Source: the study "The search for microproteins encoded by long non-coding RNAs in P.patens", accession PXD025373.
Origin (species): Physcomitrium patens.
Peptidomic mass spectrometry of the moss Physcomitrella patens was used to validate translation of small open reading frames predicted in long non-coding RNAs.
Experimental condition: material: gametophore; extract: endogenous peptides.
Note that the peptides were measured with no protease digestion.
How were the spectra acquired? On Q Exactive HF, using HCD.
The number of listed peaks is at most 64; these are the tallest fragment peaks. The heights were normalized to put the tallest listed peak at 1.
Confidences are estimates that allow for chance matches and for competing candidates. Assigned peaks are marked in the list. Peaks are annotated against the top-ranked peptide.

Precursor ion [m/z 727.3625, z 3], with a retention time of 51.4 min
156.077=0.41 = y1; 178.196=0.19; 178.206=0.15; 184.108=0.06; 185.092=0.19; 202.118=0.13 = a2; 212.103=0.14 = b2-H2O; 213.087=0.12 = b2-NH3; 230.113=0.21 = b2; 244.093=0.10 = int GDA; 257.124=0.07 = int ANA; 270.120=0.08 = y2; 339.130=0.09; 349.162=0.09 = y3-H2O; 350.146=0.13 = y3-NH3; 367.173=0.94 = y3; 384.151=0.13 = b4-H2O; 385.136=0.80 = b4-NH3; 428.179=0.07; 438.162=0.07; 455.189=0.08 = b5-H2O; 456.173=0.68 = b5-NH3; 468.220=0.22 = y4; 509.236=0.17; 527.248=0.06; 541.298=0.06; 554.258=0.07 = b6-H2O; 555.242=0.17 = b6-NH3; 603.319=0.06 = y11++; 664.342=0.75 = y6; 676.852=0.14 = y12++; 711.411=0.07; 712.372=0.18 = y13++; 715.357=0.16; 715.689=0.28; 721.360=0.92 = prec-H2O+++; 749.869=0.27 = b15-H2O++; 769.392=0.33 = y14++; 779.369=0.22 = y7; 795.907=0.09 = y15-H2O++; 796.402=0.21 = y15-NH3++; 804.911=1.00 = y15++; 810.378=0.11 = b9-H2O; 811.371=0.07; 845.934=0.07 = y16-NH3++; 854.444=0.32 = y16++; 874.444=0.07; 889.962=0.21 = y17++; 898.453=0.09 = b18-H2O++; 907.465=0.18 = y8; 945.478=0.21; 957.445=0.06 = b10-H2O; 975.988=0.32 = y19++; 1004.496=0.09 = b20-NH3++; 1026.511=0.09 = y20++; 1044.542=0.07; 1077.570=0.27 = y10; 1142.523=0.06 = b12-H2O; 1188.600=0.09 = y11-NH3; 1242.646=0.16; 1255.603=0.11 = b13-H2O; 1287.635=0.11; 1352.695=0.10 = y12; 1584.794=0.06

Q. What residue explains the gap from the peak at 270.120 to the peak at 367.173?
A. Measured gap 97.053 versus residue mass 97.053: a match to proline (P).

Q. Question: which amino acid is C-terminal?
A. Histidine, H.

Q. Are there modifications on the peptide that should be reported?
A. Modifications to report: none.

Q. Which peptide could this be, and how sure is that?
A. QTGDAVANAFQGLKDPVTPNH - confident

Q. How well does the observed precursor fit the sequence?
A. Referenced to the computed m/z of 727.3625, the error is -0.1 ppm.